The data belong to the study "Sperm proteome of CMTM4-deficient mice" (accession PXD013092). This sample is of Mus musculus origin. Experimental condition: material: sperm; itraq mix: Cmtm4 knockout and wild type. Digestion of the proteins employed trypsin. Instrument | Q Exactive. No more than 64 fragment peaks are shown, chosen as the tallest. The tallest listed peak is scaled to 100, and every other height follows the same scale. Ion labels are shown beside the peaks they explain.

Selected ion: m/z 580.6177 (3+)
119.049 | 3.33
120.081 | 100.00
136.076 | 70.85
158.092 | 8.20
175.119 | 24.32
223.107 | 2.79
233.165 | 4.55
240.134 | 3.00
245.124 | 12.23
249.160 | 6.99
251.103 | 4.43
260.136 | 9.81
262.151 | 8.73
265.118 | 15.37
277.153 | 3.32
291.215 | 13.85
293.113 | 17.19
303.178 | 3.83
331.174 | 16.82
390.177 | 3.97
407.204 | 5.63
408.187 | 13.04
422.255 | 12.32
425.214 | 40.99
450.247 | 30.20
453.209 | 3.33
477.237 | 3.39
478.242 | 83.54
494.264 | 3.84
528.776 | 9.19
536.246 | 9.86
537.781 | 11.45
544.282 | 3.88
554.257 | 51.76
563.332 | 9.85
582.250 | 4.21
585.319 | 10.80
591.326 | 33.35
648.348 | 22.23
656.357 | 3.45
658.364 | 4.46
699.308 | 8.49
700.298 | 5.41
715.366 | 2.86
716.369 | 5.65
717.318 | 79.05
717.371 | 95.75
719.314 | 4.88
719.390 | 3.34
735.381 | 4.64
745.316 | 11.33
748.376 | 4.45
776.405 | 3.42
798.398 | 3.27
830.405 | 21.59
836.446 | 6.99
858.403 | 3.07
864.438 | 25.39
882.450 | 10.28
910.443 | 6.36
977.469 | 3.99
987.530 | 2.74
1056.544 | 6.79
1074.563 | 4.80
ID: none found